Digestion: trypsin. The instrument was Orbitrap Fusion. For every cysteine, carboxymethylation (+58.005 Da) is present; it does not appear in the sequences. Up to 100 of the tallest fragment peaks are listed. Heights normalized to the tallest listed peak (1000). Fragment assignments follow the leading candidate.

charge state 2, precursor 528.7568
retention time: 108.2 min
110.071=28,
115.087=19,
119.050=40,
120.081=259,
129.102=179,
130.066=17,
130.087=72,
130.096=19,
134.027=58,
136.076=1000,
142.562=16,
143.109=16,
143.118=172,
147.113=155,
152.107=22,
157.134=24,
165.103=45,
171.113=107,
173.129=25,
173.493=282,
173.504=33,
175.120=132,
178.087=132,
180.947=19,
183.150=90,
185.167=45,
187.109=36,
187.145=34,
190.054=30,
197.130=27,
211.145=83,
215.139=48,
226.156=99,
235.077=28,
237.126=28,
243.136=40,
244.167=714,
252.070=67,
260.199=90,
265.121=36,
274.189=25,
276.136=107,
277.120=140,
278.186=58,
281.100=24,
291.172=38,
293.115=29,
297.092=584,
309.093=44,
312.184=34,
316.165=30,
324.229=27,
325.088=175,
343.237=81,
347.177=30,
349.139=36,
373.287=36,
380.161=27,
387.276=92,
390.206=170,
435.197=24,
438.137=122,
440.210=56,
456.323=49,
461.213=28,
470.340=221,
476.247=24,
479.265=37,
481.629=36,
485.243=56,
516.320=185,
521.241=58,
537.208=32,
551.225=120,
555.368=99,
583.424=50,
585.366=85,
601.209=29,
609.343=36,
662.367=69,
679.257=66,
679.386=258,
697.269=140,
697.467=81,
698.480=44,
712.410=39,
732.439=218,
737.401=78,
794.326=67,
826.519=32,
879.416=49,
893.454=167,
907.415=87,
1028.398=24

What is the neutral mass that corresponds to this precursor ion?
That works out to 1055.499 Da: (m/z − 1.00728) × 2.

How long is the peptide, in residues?
A total of 8 residues.

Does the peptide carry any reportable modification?
Modifications to report: none.

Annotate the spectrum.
{"147.113": "y1 +K", "244.167": "y2 +P", "343.237": "y3 +V", "456.323": "y4 +I", "585.366": "y5 +E", "732.439": "y6 +F", "893.454": "y7 +C", "325.088": "b2 +YC", "601.209": "b4 +FE", "129.102": "y1-H2O", "130.087": "y1-NH3", "226.156": "y2-H2O", "297.092": "a2", "390.206": "FEI internal", "438.137": "CFE internal", "551.225": "CFEI internal", "120.081": "Imm-F", "136.076": "Imm-Y"}

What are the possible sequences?
1) YCFEIVPK (prob. 99%)